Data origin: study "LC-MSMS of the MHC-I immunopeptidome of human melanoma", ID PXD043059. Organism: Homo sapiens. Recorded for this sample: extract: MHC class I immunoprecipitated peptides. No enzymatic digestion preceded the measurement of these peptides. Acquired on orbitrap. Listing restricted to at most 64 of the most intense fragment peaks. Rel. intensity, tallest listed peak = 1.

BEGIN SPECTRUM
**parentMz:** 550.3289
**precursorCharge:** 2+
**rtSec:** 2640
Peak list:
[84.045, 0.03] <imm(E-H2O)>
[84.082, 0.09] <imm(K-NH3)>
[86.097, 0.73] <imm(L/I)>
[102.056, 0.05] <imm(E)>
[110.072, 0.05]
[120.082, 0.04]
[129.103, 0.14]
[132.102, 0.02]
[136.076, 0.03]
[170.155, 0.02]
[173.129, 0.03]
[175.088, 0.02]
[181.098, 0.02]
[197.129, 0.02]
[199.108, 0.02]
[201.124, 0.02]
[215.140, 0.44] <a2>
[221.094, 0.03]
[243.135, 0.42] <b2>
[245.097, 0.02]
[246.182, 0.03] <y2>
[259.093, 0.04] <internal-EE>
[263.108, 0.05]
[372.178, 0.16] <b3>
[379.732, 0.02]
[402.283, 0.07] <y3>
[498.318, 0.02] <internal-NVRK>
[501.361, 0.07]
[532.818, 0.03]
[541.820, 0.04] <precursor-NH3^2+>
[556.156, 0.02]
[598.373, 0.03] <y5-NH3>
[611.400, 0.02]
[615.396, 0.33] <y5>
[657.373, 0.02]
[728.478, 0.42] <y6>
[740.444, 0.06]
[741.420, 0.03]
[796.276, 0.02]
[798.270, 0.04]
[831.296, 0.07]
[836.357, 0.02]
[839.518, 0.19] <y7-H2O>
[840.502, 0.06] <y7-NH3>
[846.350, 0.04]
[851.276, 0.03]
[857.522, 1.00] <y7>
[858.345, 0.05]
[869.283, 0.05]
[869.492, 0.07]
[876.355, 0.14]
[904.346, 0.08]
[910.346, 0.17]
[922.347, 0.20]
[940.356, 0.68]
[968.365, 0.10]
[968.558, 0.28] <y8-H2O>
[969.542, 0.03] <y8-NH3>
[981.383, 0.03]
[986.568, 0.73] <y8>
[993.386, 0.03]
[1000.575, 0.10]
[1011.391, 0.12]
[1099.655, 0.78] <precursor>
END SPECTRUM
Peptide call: IEELNVRKV
Posterior probability: 0.99
Runners-up: none close
Formula: C48H86N14O15; Precursor error: +3.2 ppm